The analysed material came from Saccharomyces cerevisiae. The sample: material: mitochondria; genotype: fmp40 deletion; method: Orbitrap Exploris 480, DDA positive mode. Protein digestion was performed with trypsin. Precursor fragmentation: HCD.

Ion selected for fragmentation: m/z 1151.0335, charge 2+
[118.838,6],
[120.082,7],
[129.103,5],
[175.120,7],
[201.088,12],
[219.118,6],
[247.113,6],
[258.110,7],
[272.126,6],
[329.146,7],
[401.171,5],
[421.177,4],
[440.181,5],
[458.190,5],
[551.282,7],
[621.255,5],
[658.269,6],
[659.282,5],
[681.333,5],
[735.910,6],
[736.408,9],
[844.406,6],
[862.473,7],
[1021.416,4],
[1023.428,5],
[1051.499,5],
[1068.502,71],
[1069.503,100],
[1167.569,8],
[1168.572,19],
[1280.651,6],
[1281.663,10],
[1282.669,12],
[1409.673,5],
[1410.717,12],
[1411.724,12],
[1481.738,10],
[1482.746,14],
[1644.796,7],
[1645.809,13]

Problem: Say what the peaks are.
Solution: y1 = 175.120 | b2 = 201.088 | b3 = 272.126 | internal AEQ = 329.146 | b4 = 401.171 | internal EAEQ = 458.190 | y5 = 551.282 | b6 = 658.269 | b9 = 1021.416 | y9 = 1068.502 | y10 = 1167.569 | y11 = 1280.651

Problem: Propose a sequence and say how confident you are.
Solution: AEAEQEYAELVPQYETTSSR
Confidence: 0.99